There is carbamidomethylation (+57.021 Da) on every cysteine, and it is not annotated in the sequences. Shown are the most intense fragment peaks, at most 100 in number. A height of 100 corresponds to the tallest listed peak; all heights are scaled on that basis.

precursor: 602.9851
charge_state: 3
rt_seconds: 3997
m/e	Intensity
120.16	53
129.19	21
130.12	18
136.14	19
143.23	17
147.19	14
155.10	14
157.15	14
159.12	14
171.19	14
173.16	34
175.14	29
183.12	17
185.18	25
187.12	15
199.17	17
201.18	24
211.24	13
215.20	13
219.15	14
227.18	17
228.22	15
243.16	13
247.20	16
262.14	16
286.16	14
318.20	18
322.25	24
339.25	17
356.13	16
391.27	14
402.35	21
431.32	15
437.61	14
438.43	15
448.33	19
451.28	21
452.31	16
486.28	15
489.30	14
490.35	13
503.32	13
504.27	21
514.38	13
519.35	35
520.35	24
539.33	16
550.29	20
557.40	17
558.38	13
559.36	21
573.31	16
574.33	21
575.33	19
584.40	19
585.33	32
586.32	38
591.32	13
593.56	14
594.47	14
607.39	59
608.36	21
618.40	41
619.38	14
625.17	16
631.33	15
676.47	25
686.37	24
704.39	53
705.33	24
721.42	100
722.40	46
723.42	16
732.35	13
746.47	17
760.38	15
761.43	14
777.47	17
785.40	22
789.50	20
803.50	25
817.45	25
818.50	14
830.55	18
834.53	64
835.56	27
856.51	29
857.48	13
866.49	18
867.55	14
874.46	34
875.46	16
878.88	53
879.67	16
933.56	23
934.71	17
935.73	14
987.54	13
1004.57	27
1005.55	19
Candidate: TVGM(ox)GEIVAVLNGVEFR
Estimated probability: 99%
Modifications: oxidation on M4
Calculated monoisotopic mass: 1805.9346 Da
Precursor mass error: -0.6 ppm
Bonds covered: 12 of 16
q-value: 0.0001
Protein: Uncharacterized protein (A0A913X4C4)
Labelled peaks:
Imm-F 120.16
y1-H2O 157.15
a2 173.16
y1 175.14
b2 201.18
y2 322.25
b8(2+) 402.35
y3 451.28
y4 550.29
b6-H2O 573.31
b6 591.32
y5 607.39
y5 isotope 608.36
b7-H2O 686.37
b7 704.39
b7 isotope 705.33
y6 721.42
y6 isotope 722.40
b8 803.50
y7 834.53
y7 isotope 835.56
b9 874.46
b9 isotope 875.46
y8 933.56
y8 isotope 934.71
y9 1004.57
y9 isotope 1005.55

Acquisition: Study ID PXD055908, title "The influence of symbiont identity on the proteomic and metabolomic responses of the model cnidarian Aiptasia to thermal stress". The biological source of the sample is Exaiptasia diaphana. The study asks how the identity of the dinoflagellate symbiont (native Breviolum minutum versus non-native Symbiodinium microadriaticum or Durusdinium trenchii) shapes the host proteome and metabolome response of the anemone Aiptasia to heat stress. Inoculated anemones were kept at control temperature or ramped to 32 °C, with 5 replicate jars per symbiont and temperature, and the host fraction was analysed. Sample details: material: host tissue fraction (symbionts removed). Cleaved with trypsin. Acquired on Orbitrap Fusion Lumos with HCD. Fragments were measured at unit resolution, so match them within 0.5 m/z.